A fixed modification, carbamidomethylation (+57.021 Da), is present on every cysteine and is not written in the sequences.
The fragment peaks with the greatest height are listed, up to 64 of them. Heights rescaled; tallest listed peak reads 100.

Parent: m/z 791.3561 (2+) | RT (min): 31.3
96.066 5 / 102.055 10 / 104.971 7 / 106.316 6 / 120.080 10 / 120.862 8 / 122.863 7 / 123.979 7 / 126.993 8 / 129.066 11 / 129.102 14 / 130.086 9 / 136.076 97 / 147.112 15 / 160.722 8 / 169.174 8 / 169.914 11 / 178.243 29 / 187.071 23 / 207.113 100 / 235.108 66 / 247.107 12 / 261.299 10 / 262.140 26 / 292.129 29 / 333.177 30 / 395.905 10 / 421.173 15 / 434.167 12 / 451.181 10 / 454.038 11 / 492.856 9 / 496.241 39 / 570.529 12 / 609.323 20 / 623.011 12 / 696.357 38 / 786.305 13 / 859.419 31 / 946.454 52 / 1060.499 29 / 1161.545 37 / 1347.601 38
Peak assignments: 147.112: y1 +K | 262.140: y2 +D | 333.177: y3 +A | 496.241: y4 +Y | 609.323: y5 +L | 696.357: y6 +S | 859.419: y7 +Y | 946.454: y8 +S | 1060.499: y9 +N | 1161.545: y10 +T | 1347.601: y12 +GE | 235.108: b2 +YA | 292.129: b3 +G | 421.173: b4 +E | 129.102: y1-H2O | 130.086: y1-NH3 | 207.113: a2 | 129.066: AG internal | 187.071: GE internal | 102.055: E immonium | 136.076: Y immonium
First choice: YAGETNSYSLYADK
Estimated confidence: near certain
Precursor error: -1.2 ppm
Matched intensity: 76%
Observed mass: 1580.698 Da

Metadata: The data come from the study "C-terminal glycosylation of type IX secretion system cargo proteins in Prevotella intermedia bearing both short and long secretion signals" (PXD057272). Organism of origin: Prevotella intermedia ATCC 25611 = DSM 20706. Sample conditions: strain: ATCC 25611; medium: brain-heart infusion and tryptic soy broth with hemin, vitamin K and cysteine; time: 24 h growth. Digested with trypsin. Tandem mass spectra were obtained on Orbitrap Fusion Lumos.